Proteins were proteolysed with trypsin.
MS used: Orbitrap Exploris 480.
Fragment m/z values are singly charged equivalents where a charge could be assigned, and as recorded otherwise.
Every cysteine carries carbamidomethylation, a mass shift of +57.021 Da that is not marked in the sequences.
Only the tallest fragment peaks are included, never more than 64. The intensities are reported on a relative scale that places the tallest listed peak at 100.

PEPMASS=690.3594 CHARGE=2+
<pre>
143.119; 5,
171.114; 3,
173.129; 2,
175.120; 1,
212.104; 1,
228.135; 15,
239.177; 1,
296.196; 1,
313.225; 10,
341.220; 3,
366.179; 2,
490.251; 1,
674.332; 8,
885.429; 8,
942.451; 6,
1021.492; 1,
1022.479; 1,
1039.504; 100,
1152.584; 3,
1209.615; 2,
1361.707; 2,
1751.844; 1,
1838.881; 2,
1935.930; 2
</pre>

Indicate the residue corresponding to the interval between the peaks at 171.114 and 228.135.
It works out to 57.021, which fits glycine (G) (residue mass 57.021).

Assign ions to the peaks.
143.12	a2
171.11	b2
175.12	y1
212.10	int PN
228.14	b3
313.23	a4
341.22	b4
366.18	int PGPN
490.25	y4
674.33	y6
885.43	y8
942.45	y9
1021.49	y10-H2O
1022.48	y10-NH3
1039.50	y10
1152.58	y11
1209.62	y12

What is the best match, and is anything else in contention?
GIGLPGPNPSPMSR, 99%

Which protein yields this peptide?
Decreased expression in renal and prostate cancer protein (DERPC, P0CG12), residues 323 to 336.